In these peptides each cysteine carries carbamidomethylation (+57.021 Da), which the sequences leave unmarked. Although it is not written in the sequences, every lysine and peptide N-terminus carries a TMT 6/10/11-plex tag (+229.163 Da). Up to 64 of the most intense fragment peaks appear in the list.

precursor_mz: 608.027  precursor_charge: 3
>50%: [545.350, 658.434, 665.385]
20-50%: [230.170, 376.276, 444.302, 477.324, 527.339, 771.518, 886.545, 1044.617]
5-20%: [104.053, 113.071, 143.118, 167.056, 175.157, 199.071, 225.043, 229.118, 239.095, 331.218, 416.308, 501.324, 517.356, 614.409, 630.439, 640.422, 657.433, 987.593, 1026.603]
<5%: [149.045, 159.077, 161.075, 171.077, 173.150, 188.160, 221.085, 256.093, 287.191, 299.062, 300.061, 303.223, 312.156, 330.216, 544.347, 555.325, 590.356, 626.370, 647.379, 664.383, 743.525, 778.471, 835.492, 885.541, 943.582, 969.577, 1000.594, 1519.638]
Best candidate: TLTLIDTGIGMTK
Confidence: weak
Not ruled out: TLTIIDTGIGMTK (weak)
Leucine and isoleucine cannot be told apart here.
Measured neutral mass: 1821.059 Da
Labelled peaks (best match):
376.276	y1
477.324	y2
665.385	y4
778.471	y5
835.492	y6
331.218	b1
444.302	b2
545.350	b3
658.434	b4
771.518	b5
886.545	b6
987.593	b7
1044.617	b8
590.356	y3-H2O
647.379	y4-H2O
527.339	b3-H2O
640.422	b4-H2O
969.577	b7-H2O
1026.603	b8-H2O
303.223	a1
416.308	a2
517.356	a3
630.439	a4
743.525	a5
159.077	internal TG
229.118	internal ID
104.053	imm. M
230.170	cleaved tag

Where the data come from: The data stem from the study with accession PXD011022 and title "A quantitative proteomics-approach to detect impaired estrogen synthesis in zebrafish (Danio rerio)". The origin of the sample is Danio rerio. Sample conditions: material: testis; time: 21 days exposure. Digestion was done with trypsin. Instrument | Q Exactive.